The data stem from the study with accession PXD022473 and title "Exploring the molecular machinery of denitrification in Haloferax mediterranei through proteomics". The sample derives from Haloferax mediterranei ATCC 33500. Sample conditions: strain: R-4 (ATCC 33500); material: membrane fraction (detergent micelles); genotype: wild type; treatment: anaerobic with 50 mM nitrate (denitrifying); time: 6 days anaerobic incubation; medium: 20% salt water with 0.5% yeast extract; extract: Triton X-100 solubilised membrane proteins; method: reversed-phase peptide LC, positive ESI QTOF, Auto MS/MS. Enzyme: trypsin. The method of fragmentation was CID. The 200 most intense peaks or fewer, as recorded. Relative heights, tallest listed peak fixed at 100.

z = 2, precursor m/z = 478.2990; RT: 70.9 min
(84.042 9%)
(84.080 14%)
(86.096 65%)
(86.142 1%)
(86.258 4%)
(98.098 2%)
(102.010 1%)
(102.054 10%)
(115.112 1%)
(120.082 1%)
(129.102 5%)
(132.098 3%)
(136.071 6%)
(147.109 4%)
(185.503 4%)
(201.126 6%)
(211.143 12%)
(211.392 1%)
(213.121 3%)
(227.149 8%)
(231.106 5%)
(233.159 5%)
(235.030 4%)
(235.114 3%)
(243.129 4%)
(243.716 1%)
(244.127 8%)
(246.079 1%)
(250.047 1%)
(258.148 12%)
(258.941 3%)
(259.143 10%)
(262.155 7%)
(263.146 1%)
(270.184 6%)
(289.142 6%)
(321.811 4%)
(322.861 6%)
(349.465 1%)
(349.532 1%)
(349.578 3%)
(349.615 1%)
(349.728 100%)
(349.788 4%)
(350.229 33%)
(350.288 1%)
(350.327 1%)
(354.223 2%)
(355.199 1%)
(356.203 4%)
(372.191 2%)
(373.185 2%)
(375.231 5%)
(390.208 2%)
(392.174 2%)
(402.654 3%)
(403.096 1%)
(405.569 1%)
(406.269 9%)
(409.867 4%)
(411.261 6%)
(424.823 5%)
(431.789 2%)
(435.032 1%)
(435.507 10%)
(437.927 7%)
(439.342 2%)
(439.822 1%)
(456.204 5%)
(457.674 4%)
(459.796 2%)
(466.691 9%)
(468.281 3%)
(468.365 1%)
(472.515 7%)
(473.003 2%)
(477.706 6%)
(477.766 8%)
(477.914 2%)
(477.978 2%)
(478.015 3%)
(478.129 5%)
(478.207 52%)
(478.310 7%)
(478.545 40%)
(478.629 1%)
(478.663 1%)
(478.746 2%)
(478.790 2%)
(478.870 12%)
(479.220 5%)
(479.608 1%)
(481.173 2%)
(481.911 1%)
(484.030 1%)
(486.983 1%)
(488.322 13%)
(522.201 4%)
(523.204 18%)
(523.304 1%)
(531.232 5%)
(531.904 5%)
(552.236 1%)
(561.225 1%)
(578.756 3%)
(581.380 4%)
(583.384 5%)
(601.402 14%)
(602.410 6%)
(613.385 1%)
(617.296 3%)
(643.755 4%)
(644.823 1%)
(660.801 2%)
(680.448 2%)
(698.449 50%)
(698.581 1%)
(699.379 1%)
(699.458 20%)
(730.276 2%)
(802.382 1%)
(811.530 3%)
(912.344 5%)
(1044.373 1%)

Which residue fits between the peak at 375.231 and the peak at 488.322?
The separation is 113.091, consistent with leucine or isoleucine (L/I) at residue mass 113.084.

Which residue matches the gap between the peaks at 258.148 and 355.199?
The spacing comes out at 97.051. That corresponds to proline (P), residue mass 97.053.

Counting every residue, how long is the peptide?
It contains 9 residues.

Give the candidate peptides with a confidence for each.
SGLPILLSR
How sure: 99%
Alternative assignments: none

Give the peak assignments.
349.728 y6^2, 86.096 L/I immonium, 698.449 y6, 350.229 y6^2 M+1, 699.458 y6 M+1, 601.402 y5, 488.322 y4, 258.148 b3, 211.143 int. LP, 406.269 y7^2, 262.155 y2, 602.410 y5 M+1, 375.231 y3, 583.384 y5-18, 468.281 b5, 811.530 y7, 680.448 y6-18, 355.199 b4

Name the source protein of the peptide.
D-lactate dehydrogenase (cytochrome) (glcD, I3R5I3), residues 440 to 448.

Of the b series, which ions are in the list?
b3, b4 and b5.

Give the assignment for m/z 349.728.
m/z: 349.728 | Ion: y6^2 | Description: the last 6 residues (PILLSR), charge 2+

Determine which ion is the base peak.
m/z 349.728 = y6^2; the last 6 residues (PILLSR), charge 2+.